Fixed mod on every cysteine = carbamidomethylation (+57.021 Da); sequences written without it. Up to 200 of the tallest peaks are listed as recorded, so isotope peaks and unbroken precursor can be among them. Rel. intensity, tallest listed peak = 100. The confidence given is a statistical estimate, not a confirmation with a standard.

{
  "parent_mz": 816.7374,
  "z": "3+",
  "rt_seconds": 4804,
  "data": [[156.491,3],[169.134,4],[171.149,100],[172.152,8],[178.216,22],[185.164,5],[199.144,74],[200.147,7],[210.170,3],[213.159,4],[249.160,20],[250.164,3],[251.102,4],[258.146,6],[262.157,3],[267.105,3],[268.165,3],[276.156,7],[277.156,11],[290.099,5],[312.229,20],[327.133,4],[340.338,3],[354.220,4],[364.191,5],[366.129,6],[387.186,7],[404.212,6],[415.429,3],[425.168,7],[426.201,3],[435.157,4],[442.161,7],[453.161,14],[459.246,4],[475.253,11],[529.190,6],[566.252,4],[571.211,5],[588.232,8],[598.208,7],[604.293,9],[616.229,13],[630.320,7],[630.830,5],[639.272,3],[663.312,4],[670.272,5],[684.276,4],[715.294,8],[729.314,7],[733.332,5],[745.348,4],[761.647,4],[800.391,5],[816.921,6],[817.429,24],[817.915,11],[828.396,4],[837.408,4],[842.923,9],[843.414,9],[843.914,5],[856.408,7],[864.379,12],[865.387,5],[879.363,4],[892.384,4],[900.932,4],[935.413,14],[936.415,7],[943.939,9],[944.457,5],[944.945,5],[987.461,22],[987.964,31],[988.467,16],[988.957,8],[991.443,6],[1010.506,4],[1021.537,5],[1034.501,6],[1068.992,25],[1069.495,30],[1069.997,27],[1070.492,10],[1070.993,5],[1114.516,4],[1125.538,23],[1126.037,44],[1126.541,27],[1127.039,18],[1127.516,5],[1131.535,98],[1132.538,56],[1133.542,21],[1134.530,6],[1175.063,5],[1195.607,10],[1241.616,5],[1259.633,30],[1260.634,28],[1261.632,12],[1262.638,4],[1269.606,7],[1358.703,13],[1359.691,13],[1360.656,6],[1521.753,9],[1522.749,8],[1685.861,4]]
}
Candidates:
#1 VVLYSSDYYVKPVAMEEAQEK (prob. 0.99)
Calculated monoisotopic mass: 2447.1930 Da | Bonds covered: 17 of 20 | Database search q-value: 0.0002 | Taxon: Homo sapiens
Peak identities:
171.149 a2
172.152 a2 M+1
185.164 internal-VL-CO
199.144 b2
200.147 b2 M+1
213.159 internal-VL
249.160 internal-LY-CO
250.164 internal-LY-CO M+1
251.102 internal-YS
258.146 y2-H2O
268.165 internal-PVA
276.156 y2
277.156 internal-LY
290.099 internal-SSD
312.229 b3
327.133 internal-YY
366.129 internal-SDY
387.186 y3-NH3
404.212 y3
426.201 internal-YYV
442.161 internal-DYY
453.161 internal-YSSD
475.253 y4
529.190 internal-SDYY
604.293 y5
630.320 y11++
733.332 y6
842.923 y14++
864.379 y7
865.387 y7 M+1
935.413 y8
936.415 y8 M+1
943.939 y16++
987.461 y17++
987.964 y17++ M+1
988.467 y17++ M+2
1068.992 y18++
1069.495 y18++ M+1
1069.997 y18++ M+2
1070.492 y18++ M+3
1114.516 y10-NH3
1125.538 y19++
1126.037 y19++ M+1
1126.541 y19++ M+2
1127.039 y19++ M+3
1131.535 y10
1132.538 y10 M+1
1133.542 y10 M+2
1175.063 y20++
1241.616 y11-H2O
1259.633 y11
1260.634 y11 M+1
1261.632 y11 M+2
1262.638 y11 M+3
1358.703 y12
1521.753 y13
1522.749 y13 M+1

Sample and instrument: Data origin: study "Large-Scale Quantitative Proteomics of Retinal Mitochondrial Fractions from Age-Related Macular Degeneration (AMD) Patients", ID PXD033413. Organism: Homo sapiens. Conditions of this sample: material: retinal pigment epithelium, organelle-enriched fraction; clinical group: early AMD (Minnesota Grading System stage 2). Proteolytic enzyme: trypsin. Spectrometer: Orbitrap Fusion Lumos.